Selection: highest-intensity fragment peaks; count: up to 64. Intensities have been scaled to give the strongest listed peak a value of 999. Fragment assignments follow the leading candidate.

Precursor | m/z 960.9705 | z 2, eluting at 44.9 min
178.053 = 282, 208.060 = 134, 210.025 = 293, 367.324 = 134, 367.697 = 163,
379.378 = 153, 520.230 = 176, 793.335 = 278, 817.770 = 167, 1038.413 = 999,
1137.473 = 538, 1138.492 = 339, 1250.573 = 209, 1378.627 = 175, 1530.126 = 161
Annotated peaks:
520.230 y4
793.335 y7
1038.413 y10
1137.473 y11
1250.573 y12
1378.627 y13
Best hit: VAITGTQLVGGMSGESEER (confidence 90%)
Formula: C78H133N23O31S
Calculated mass: 1919.9259 Da
Mass error: +0.3 ppm
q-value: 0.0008
Precursor neutral mass: 1919.926 Da
Specificity: one end was not made by the enzyme
Order not fixed by the main ion series: V1-T6, G10-M12, S13-E15, S16-R19

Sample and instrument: Enzyme: trypsin. Mass spectrometer Q Exactive, fragmentation HCD.